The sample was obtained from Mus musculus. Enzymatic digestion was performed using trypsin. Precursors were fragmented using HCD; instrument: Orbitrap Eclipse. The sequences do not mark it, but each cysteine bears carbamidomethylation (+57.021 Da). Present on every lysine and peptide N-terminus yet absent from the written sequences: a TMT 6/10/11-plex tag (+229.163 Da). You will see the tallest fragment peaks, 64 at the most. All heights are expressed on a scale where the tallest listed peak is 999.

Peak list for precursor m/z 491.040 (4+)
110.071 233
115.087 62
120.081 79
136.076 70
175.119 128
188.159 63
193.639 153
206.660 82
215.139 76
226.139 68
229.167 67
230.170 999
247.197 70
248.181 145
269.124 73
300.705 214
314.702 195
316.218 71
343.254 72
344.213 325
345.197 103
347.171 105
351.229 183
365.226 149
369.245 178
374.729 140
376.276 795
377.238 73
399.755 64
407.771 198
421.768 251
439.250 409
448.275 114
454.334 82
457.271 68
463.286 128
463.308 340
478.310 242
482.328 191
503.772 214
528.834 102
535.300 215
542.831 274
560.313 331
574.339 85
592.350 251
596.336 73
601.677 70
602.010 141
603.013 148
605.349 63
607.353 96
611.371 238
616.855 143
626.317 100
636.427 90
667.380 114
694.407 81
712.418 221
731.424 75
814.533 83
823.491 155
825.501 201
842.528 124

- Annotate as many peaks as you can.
  y1 376.276, y2 463.308, y3 592.350, y4++ 374.729, y5++ 439.250, y6++ 503.772, y7++ 560.313, y8++ 616.855, y9++ 667.380, b1++ 193.639, b3++ 314.702, b4++ 365.226, b5 842.528, b5++ 421.768, b6++ 478.310, b7++ 542.831, b8++ 607.353, b9+++ 457.271, y3-H2O 574.339, y4-NH3 731.424, b2-NH3 482.328, b3-NH3 611.371, b4-NH3 712.418, b5-NH3 825.501, a5 814.533, TL internal 215.139, cleaved tag 230.170

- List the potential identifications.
  RLETLLEERESK [confident, 99%]